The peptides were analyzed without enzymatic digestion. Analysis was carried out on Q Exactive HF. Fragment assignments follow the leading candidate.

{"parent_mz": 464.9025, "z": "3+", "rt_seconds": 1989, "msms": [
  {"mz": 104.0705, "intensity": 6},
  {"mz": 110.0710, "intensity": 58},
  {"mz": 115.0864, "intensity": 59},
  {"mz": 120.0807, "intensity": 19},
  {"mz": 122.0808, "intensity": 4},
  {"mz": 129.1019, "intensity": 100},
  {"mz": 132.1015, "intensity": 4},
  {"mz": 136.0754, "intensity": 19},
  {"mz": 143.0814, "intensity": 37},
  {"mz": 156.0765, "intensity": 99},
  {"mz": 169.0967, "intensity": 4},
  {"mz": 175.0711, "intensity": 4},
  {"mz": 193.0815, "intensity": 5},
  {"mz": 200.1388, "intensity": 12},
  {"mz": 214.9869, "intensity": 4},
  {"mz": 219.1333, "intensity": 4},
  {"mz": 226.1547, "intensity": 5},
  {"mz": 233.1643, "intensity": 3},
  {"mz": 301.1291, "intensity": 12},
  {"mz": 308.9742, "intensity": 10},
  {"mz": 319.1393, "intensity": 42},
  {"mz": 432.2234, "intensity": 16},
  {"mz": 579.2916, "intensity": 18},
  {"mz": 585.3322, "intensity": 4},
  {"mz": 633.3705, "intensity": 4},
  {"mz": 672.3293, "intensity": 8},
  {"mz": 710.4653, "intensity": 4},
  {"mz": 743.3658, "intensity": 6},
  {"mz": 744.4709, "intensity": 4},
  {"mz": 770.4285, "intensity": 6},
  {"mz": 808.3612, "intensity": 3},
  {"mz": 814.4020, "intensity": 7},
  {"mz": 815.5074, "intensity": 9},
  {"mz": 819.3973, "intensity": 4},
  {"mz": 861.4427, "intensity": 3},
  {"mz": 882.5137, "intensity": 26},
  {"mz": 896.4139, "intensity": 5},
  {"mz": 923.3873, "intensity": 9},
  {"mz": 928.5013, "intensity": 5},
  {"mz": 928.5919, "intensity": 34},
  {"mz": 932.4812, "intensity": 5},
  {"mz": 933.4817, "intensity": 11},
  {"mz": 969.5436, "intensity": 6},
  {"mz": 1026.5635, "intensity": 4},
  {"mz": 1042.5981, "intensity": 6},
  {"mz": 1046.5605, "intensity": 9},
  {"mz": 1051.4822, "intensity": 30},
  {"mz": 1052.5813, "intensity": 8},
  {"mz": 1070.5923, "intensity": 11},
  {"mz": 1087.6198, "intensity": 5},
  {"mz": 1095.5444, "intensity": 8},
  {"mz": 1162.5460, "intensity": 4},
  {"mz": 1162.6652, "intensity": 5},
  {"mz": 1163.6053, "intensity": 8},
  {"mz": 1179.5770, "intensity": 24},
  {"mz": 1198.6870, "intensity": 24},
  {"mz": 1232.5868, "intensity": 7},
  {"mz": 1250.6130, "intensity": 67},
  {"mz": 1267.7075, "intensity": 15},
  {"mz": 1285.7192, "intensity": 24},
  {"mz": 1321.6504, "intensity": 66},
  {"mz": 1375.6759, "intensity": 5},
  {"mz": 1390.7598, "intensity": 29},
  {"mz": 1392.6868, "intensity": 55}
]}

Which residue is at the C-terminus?
Histidine [H].

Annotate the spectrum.
110.0710 is immonium H, 115.0864 is a2, 120.0807 is immonium F, 136.0754 is immonium Y, 143.0814 is b2, 156.0765 is y1, 200.1388 is int AK, 301.1291 is y2-H2O, 319.1393 is y2, 432.2234 is y3, 579.2916 is y4, 585.3322 is b6, 808.3612 is y6, 814.4020 is b8, 923.3873 is y7, 1051.4822 is y8, 1162.5460 is y9-NH3, 1179.5770 is y9, 1250.6130 is y10, 1321.6504 is y11, 1392.6868 is precursor

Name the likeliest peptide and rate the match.
AAAKKDNDFIYH [99%]

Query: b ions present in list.
b2, b6 and b8.

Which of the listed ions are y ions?
y1, y2, y3, y4, y6, y7, y8, y9, y10 and y11.

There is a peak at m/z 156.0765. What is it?
You are looking at y1 at m/z 156.0765, which corresponds to the last residue (H), charge 1+.